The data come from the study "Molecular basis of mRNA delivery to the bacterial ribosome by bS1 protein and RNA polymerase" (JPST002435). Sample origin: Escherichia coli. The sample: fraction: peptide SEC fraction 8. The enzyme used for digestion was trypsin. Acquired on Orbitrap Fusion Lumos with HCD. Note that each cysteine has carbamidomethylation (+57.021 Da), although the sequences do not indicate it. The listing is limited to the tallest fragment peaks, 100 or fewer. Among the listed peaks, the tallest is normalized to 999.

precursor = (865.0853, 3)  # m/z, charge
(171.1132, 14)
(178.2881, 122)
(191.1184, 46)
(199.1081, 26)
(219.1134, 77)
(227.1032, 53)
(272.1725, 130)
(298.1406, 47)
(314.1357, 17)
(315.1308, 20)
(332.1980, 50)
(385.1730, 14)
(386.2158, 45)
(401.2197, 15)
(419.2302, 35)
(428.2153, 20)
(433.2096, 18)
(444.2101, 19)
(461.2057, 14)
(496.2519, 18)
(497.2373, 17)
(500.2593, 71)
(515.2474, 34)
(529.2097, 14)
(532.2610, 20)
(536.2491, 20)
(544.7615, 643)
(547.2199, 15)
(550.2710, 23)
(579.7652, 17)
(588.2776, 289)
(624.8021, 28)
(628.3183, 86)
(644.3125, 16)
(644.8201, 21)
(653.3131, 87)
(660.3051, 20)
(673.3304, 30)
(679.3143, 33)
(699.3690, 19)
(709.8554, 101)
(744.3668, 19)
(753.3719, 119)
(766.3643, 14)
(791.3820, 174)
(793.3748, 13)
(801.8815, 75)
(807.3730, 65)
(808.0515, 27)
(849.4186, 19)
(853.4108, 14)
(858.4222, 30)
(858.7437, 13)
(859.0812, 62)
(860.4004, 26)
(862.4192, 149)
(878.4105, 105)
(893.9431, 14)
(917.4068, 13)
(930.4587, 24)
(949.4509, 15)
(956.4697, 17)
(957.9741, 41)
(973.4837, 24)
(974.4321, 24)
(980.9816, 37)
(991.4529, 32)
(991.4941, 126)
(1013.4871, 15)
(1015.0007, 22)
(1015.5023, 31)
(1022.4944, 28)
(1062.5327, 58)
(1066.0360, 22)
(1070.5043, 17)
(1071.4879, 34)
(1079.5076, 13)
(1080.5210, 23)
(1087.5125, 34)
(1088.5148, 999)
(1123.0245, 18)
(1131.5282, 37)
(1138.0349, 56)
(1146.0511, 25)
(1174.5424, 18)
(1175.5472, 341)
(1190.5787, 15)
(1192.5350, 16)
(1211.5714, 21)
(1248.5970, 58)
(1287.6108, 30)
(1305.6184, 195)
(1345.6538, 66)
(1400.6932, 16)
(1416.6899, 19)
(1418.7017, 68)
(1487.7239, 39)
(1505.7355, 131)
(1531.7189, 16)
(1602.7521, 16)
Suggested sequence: AFLSMEQAIADAGLSPEAYQNNPR (99%)
Mods: none | Calculated monoisotopic mass: 2592.2279 Da | Mass error: +2.4 ppm | Explained intensity: 82% | Backbone bonds with an ion: 21 of 23 | From protein: 3-oxoacyl-[acyl-carrier-protein] synthase 1 (fabB, P0A953) | Residues: 75-98
Fragment ions:
ion	m/z
y9	1088.5148
y9++	544.7615
y10	1175.5472
y10++	588.2776
b13	1305.6184
y6	791.3820
y7	862.4192
b15	1505.7355
y2	272.1725
b9	991.4941
b8	878.4105
y5	628.3183
b2	219.1134
y15++	801.8815
y4	500.2593
b14	1418.7017
y12	1345.6538
b7	807.3730
prec-H2O+++	859.0812
b12	1248.5970
b10	1062.5327
int. PE	227.1032
b3	332.1980
int. PEA	298.1406
a2	191.1184
y3	386.2158
y18++	957.9741
b15-H2O	1487.7239
y21++	1131.5282
b4	419.2302
y9-NH3	1071.4879
b6	679.3143
y8	991.4529
b13-H2O	1287.6108
y12++	673.3304
y16++	858.4222
y19++	1022.4944
int. PE-CO	199.1081
b8-H2O	860.4004
b9-H2O	973.4837
y8-NH3	974.4321
b5	550.2710
y11++	644.8201
int. ADAG	315.1308
b5-H2O	532.2610
y9-NH3++	536.2491
y13	1416.6899
y16-H2O++	849.4186
y21-NH3++	1123.0245
int. SPE	314.1357
y9-H2O	1070.5043
y10-NH3++	579.7652
y14	1531.7189
b14-H2O	1400.6932
b4-H2O	401.2197
y18-NH3++	949.4509
y19-H2O++	1013.4871
int. SPEA	385.1730
int. GL	171.1132
int. LSME	461.2057
y17++	893.9431
y14++	766.3643
y15-NH3++	793.3748
y20-NH3++	1079.5076